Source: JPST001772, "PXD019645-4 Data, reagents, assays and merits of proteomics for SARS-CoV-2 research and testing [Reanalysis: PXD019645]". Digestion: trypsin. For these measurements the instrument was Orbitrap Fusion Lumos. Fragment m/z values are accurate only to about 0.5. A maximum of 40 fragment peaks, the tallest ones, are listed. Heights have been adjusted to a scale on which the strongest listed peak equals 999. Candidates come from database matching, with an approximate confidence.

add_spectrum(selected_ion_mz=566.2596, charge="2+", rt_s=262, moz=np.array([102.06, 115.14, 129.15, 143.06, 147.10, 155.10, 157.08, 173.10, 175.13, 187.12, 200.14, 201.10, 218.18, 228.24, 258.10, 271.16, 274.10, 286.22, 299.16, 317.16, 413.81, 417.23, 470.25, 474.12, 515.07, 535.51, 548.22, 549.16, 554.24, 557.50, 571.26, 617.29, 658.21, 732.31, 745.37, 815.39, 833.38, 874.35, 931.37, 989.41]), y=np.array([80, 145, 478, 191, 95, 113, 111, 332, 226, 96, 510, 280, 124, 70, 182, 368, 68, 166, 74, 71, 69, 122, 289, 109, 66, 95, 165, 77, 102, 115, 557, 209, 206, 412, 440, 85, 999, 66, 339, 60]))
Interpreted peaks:
ion	m/z
y1	175.13
y5	571.26
y5²⁺	286.22
y7	745.37
y8	874.35
y9	931.37
b3	258.10
y1-H2O	157.08
y2-H2O	228.24
y5-NH3	554.24
a2	173.10
b5 or y4	474.12
b7 or y6	658.21
p-H2O²⁺	557.50
Possible sequences: {"AEGESSPPMAR": "confident, 99%"}
Elemental formula: C45H74N14O18S
Precursor error: +1.8 ppm
Intensity explained: 36%
Backbone bonds with an ion: 5 of 10
Order not shown by the fragments: A1-E2, P7-A10